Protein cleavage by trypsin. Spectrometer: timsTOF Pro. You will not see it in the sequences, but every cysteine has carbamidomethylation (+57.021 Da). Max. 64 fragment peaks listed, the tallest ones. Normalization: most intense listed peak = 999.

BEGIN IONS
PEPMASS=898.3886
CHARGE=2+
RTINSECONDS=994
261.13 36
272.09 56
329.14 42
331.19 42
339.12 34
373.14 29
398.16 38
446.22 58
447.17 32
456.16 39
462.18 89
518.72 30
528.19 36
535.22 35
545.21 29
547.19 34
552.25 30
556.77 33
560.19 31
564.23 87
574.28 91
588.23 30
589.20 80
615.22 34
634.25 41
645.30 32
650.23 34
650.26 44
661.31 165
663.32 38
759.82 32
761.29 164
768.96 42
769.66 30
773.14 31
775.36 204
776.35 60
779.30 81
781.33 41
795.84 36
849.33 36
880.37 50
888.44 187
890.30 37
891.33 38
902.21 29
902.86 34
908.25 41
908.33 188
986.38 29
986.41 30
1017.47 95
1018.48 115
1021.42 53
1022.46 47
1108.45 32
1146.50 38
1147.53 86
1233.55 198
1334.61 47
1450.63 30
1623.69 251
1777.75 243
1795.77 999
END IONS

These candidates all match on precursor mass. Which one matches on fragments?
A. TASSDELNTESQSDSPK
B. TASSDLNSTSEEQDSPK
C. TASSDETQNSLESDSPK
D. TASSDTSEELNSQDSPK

TASSDTSEELNSQDSPK (D).

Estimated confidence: confident
Explained peaks: 329.14 = b4-H2O+; 331.19 = y3+; 446.22 = y4+; 447.17 = internal TSEE; 462.18 = b5+; 545.21 = b6-H2O+; 574.28 = y5+; 650.26 = b7+; 661.31 = y6+; 759.82 = y14-H2O++; 761.29 = b8-H2O+; 775.36 = y7+; 779.30 = b8+; 888.44 = y8+; 908.33 = b9+; 1017.47 = y9+; 1018.48 = y9+ M+1; 1021.42 = b10+; 1146.50 = y10+; 1233.55 = y11+; 1334.61 = y12+; 1623.69 = y15+; 1795.77 = p+